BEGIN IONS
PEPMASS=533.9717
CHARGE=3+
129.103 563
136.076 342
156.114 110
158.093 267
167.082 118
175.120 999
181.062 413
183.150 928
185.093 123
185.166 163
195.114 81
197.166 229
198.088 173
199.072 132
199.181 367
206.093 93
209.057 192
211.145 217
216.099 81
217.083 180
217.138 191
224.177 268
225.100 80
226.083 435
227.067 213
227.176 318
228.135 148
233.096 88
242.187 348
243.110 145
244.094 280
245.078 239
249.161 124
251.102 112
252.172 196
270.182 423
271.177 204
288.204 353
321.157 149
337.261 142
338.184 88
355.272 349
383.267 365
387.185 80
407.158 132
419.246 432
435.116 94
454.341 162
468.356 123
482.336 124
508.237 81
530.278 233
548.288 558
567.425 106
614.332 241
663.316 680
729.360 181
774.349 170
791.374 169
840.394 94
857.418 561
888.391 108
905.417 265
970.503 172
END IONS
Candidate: IKLLVQNQDEMLR - 0.98
Modified residues: none | Mass error: +7.4 ppm | Matched intensity: 39% | Backbone bonds with an ion: 11 of 12 | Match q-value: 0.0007 | From protein: ADP/ATP translocase (MGAL_10B012675, A0A8B6GV47)
Fragment ions: 175.120 -> y1, 663.316 -> y5, 548.288 -> y4, 419.246 -> y3, 288.204 -> y2, 355.272 -> b3, 242.187 -> b2, 224.177 -> b2-H2O, 158.093 -> y1-NH3, 905.417 -> y7, 530.278 -> y4-H2O, 271.177 -> y2-NH3, 774.349 -> y6-NH3, 791.374 -> y6, 454.341 -> KLLV internal, 337.261 -> b3-H2O, 468.356 -> b4, 888.391 -> y7-NH3, 567.425 -> b5, 508.237 -> y8-H2O++, 387.185 -> y6-H2O++

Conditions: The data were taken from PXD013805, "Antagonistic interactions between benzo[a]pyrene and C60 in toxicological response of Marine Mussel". The analysed material came from Mytilus galloprovincialis. The sample: material: digestive gland. Protease: trypsin. Instrument for these spectra: LTQ Orbitrap Velos.